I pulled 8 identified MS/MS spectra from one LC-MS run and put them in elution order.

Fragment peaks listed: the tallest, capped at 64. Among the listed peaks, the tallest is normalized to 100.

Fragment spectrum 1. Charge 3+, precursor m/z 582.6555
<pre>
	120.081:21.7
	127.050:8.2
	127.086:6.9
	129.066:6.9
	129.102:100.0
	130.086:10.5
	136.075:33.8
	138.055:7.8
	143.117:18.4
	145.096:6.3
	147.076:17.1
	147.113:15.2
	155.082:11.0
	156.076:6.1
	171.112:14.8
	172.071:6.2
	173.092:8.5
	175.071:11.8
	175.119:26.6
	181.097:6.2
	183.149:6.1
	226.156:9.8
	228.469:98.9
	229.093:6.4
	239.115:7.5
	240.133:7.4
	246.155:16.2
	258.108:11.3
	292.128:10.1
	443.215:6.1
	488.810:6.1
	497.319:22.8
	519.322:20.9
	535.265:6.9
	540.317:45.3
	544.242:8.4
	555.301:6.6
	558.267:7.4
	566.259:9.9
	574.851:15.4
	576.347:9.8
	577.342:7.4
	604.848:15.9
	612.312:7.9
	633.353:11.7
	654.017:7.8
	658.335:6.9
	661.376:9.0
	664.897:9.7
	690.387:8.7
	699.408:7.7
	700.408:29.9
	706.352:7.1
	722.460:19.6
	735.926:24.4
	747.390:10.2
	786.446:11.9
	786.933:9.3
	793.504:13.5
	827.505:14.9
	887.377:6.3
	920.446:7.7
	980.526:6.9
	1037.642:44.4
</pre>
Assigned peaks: 147.113 = y1 +K, 699.408 = y6, 827.505 = y7 +K, 1037.642 = y9 +PI, 519.322 = y9²⁺, 664.897 = y11²⁺ +YQ, 700.408 = y12²⁺ +A, 735.926 = y13²⁺ +A, 786.446 = y14²⁺ +T, 175.071 = b2 +SS, 129.102 = y1-H2O, 130.086 = y1-NH3, 574.851 = y10-NH3²⁺, 258.108 = b3-H2O, 147.076 = a2, 136.075 = Y immonium
Putative peptide: SSTAAYQPIKEGRPIK (confident)
Mods: none
Matched intensity: 39%
Protein: RecQ-like DNA helicase BLM (BLM, P54132)
Observed mass: 1744.945 Da

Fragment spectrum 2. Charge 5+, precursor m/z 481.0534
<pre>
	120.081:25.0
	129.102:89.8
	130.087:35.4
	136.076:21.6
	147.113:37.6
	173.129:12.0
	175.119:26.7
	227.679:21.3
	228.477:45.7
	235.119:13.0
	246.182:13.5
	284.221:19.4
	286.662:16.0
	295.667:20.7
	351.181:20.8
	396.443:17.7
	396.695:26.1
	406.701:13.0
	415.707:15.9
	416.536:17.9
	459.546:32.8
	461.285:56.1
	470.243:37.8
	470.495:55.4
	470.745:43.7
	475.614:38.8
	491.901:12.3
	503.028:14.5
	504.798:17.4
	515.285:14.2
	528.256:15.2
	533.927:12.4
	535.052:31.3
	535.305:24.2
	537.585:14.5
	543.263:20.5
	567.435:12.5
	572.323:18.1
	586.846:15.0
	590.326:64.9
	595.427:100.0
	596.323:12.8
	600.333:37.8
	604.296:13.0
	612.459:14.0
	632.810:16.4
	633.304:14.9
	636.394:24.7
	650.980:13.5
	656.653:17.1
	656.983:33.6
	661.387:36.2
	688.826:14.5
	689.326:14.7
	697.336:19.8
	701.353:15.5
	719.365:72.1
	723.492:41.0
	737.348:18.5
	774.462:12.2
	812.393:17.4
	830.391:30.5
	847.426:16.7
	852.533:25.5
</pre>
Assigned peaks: 147.113 = y1 +K, 246.182 = y2 +V, 661.387 = y7, 774.462 = y8 +I, 504.798 = y10²⁺ +PH, 632.810 = b11²⁺, 697.336 = b12²⁺ +E, 543.263 = b14³⁺ +PH, 719.365 = b20³⁺, 129.102 = y1-H2O, 130.087 = y1-NH3, 688.826 = b12-NH3²⁺, 737.348 = b13-NH3²⁺, 689.326 = b12-NH3²⁺ M+1
Putative peptide: KGKPHGSRWDDEPHISASVAVK (fairly confident)
Mods: none
Matched intensity: 25%
Protein: Zinc finger protein 638 (ZNF638, Q14966)
Observed mass: 2400.231 Da
Likely also present: LRVLLQEEGTRK, charge 3, m/z 481.29; its peaks: 461.285 = y4, 590.326 = y5, 595.427 = b5, 723.492 = b6, 847.426 = y7, 852.533 = b7

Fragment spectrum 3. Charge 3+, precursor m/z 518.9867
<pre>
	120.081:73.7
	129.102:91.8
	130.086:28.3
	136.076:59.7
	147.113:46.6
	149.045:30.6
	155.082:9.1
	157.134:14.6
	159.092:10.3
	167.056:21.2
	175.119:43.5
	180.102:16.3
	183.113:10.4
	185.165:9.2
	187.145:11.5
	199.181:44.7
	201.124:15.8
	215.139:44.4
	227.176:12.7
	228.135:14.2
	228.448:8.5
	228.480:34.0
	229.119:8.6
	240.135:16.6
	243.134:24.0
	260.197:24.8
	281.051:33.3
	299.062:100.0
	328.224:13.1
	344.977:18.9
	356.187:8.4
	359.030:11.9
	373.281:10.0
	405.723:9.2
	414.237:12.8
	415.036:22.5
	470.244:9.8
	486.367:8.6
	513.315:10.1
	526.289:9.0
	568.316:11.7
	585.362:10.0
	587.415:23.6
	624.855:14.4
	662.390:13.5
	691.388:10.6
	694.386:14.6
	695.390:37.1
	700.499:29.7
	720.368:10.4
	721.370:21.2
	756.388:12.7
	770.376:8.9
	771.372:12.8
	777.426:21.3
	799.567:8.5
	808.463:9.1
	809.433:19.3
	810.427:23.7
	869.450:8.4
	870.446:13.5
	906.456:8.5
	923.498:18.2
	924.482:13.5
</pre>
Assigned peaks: 147.113 = y1 +K, 260.197 = y2 +L, 373.281 = y3 +L, 187.145 = y3²⁺, 486.367 = y4 +L, 587.415 = y5 +T, 700.499 = y6 +L, 799.567 = y7 +V, 585.362 = y11²⁺, 756.388 = b7, 129.102 = y1-H2O, 130.086 = y1-NH3, 240.135 = b2-H2O, 526.289 = b10-H2O²⁺, 513.315 = parent-NH3³⁺
Putative peptide: KEKPGSEVLTLLLK (confident)
Mods: none
Matched intensity: 25%
Protein: Telomere-associated protein RIF1 (RIF1, Q5UIP0)
Observed mass: 1553.938 Da

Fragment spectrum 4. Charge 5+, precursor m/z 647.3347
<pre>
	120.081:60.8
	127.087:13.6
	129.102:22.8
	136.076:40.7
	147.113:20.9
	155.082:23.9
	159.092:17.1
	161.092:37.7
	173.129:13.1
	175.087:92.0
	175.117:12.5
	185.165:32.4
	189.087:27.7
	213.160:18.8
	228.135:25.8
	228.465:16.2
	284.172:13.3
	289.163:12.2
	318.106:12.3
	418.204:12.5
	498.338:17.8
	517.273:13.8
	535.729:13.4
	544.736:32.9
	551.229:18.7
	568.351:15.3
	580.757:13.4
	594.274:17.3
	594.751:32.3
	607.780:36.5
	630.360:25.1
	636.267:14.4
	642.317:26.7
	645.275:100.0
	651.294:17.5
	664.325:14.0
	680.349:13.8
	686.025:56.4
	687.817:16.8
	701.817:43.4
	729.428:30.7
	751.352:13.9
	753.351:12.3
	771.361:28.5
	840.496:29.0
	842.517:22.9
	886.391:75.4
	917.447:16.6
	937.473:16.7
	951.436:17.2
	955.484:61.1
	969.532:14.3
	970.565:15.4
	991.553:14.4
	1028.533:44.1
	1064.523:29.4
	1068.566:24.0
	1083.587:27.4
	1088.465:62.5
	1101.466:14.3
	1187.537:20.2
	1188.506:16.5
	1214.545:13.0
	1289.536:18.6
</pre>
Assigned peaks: 175.117 = y1 +R, 289.163 = y3 +GG, 418.204 = y4 +E, 517.273 = y5 +V, 630.360 = y6 +L, 729.428 = y7 +V, 842.517 = y8 +I, 970.565 = y9 +Q, 1028.533 = y19²⁺, 686.025 = y19³⁺, 917.447 = b9, 1064.523 = b10 +F, 173.129 = a2, 120.081 = F immonium
Putative peptide: LSTGREAVCFIPGEGHTLQEHQIVLVEGGR (fairly confident)
Mods: none
Matched intensity: 21%
Protein: Small ribosomal subunit protein uS12m (MRPS12, O15235)
Observed mass: 3231.637 Da

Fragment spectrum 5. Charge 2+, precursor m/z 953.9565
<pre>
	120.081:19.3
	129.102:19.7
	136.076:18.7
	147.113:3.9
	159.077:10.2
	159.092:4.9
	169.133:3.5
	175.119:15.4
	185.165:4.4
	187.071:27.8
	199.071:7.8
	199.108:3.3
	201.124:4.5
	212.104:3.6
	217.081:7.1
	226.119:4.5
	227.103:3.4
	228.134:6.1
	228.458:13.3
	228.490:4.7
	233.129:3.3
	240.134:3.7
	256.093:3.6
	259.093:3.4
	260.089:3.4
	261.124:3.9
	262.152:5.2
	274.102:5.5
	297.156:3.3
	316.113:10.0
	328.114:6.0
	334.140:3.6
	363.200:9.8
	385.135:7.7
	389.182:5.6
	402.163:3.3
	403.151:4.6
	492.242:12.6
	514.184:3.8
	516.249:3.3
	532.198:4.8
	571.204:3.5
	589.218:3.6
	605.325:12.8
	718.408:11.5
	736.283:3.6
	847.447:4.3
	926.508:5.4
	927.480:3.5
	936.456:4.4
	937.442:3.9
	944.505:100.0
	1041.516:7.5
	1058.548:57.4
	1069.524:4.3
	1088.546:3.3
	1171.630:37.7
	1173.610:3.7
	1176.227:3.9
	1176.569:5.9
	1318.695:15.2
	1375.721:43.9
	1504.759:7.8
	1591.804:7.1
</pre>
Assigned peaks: 175.119 = y1 +R, 262.152 = y2 +S, 363.200 = y3 +T, 492.242 = y4 +E, 605.325 = y5 +L, 718.408 = y6 +L, 847.447 = y7 +E, 944.505 = y8 +P, 1058.548 = y9 +N, 1171.630 = y10 +L, 1318.695 = y11 +F, 1375.721 = y12 +G, 1504.759 = y13 +E, 1591.804 = y14 +S, 187.071 = b2 +GE, 316.113 = b3 +E, 403.151 = b4 +S, 532.198 = b5 +E, 589.218 = b6 +G, 736.283 = b7 +F, 926.508 = y8-H2O, 927.480 = y8-NH3, 1041.516 = y9-NH3, 385.135 = b4-H2O, 514.184 = b5-H2O, 571.204 = b6-H2O, 159.077 = a2, 199.071 = internal-ES-H2O, 199.108 = internal-PE-CO, 212.104 = internal-NP, 217.081 = internal-ES, 227.103 = internal-PE, 228.134 = internal-LN, 256.093 = internal-SEG-H2O, 259.093 = internal-EE, 274.102 = internal-SEG, 334.140 = internal-EGF, 120.081 = F immonium
Putative peptide: GEESEGFLNPELLETSR (confident)
Mods: none
Matched intensity: 77%
Protein: E3 ubiquitin-protein ligase RBBP6 (RBBP6, Q7Z6E9)
Observed mass: 1905.898 Da

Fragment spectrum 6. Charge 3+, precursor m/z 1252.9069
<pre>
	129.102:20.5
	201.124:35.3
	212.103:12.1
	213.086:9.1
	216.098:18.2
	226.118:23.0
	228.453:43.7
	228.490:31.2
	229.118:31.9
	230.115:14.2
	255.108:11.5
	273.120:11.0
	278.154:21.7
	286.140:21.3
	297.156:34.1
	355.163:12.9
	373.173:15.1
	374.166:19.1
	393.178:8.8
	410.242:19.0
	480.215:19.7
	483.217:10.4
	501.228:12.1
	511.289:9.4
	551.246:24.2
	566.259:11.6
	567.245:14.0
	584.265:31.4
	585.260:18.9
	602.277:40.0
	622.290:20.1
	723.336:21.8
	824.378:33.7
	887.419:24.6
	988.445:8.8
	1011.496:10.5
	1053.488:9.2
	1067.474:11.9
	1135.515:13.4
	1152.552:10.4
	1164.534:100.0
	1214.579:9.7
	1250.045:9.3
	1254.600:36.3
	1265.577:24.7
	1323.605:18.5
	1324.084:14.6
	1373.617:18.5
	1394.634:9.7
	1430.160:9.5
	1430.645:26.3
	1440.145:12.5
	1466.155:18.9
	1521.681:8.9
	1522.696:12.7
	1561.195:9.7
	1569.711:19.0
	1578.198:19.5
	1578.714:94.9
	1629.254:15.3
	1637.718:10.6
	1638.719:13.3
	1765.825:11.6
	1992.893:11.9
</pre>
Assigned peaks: 278.154 = y2 +MK, 393.178 = y3 +D, 480.215 = y4 +S, 551.246 = y5 +A, 622.290 = y6 +A, 723.336 = y7 +T, 824.378 = y8 +T, 1067.474 = y10 +GW, 1164.534 = y11 +P, 1265.577 = y12 +T, 1522.696 = y14 +EQ, 1637.718 = y15 +D, 1765.825 = y16 +K, 1373.617 = y25²⁺, 1430.160 = y26²⁺ +L, 1578.198 = y29²⁺ +PQA, 229.118 = b2 +DL, 286.140 = b3 +G, 373.173 = b4 +S, 501.228 = b5 +Q, 602.277 = b6 +T, 1011.496 = b10, 129.102 = y1-H2O, 988.445 = y18-H2O²⁺, 1569.711 = y29-NH3²⁺, 355.163 = b4-H2O, 483.217 = b5-H2O, 584.265 = b6-H2O, 585.260 = b6-NH3, 201.124 = a2, 212.103 = internal-QT-H2O, 216.098 = internal-SQ, 226.118 = internal-PQ, 230.115 = internal-QT, 255.108 = internal-GSQ-H2O, 273.120 = internal-GSQ, 297.156 = internal-PQA, 374.166 = internal-GSQT, 410.242 = internal-PQAL, 511.289 = internal-PQALT, 1638.719 = y15 M+1
Putative peptide: DLGSQTPQALTFNDGMSEVKDEQTPGWTTAASDMK (confident)
Mods: none
Matched intensity: 64%
Protein: Zinc finger and BTB domain-containing protein 14 (ZBTB14, O43829)
Observed mass: 3755.699 Da

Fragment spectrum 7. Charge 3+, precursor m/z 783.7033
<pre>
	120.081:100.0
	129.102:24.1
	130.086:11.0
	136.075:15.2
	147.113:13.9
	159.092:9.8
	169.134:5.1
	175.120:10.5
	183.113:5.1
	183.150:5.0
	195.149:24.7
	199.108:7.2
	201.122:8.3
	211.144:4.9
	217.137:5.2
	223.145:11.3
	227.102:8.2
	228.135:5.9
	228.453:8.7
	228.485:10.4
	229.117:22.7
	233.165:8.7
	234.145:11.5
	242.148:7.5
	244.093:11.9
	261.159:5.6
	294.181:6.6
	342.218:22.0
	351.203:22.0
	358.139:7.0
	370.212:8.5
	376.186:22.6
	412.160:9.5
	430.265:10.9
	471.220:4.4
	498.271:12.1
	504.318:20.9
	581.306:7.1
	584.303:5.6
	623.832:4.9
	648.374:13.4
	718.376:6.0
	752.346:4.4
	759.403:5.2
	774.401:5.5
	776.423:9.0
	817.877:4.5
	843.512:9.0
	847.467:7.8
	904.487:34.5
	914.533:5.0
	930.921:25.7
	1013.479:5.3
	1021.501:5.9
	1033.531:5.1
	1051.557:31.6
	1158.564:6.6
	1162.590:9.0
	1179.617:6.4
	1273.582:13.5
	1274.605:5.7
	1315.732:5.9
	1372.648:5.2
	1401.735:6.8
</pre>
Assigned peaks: 147.113 = y1 +K, 234.145 = y2 +S, 430.265 = y4 +PV, 718.376 = y7 +NSS, 1021.501 = y10 +CSL, 1158.564 = y11 +H, 1273.582 = y12 +D, 1372.648 = y13 +V, 752.346 = y14²⁺ +M, 817.877 = y15²⁺ +M, 930.921 = y17²⁺ +PE, 229.117 = b2 +LD, 376.186 = b3 +F, 129.102 = y1-H2O, 130.086 = y1-NH3, 201.122 = a2, 120.081 = F immonium
Putative peptide: LDFLPEMMVDHCSLNSSPVSK (confident)
Mods: none
Matched intensity: 39%
Protein: Isoform 4 of CUGBP Elav-like family member 1 (CELF1, Q92879-4)
Observed mass: 2348.088 Da

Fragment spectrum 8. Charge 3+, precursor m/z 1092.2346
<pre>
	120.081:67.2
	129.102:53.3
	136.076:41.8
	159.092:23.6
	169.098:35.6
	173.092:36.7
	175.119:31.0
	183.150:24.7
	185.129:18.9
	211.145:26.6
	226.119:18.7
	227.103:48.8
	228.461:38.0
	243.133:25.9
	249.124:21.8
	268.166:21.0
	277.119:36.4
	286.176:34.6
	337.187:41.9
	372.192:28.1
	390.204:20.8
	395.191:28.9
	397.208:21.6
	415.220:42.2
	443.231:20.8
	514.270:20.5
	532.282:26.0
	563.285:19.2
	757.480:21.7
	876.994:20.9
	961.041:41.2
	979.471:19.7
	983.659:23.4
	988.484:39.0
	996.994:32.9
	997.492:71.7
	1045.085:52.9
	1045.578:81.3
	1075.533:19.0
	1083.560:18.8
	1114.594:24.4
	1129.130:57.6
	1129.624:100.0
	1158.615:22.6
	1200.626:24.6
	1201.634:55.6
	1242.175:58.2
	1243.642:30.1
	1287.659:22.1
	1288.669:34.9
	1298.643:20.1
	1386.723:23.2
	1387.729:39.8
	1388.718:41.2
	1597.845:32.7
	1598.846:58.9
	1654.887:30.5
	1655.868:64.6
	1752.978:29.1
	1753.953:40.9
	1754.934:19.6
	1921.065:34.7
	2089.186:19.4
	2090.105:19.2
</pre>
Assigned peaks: 757.480 = y7, 983.659 = y9 +IL, 1752.978 = y15, 876.994 = y15²⁺, 1921.065 = y17 +PA, 961.041 = y17²⁺, 2089.186 = y19 +PA, 1045.085 = y19²⁺, 1129.130 = y21²⁺ +PA, 1242.175 = y23²⁺ +PE, 277.119 = b2 +EF, 390.204 = b3 +L, 532.282 = b5 +AA, 129.102 = y1-H2O, 372.192 = b3-H2O, 443.231 = b4-H2O, 514.270 = b5-H2O, 249.124 = a2, 337.187 = internal-PAPA, 563.285 = internal-PEPAPA, 120.081 = F immonium, 159.092 = W immonium, 1045.578 = y19²⁺ M+1, 1129.624 = y21²⁺ M+1
Putative peptide: EFLAAMEPEPAPAPAPEEWLDILGNGLLRK (fairly confident)
Mods: none
Matched intensity: 41%
Protein: Peptidyl-prolyl cis-trans isomerase FKBP8 (FKBP8, Q14318)
Observed mass: 3273.682 Da

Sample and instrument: Sample source (organism): Homo sapiens. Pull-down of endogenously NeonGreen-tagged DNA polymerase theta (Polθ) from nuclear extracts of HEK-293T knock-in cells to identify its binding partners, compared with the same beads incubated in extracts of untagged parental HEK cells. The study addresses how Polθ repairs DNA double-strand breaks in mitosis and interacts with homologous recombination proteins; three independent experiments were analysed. Nuclear extracts (5 mg) immunoprecipitated with mNeonGreen-Trap magnetic agarose beads, on-bead trypsin/LysC digestion, C18 StageTip desalting; label-free nanoLC-MS/MS on Orbitrap Exploris 480. Enzyme used for proteolysis: trypsin. Instrument: Orbitrap Exploris 480; fragmentation: HCD.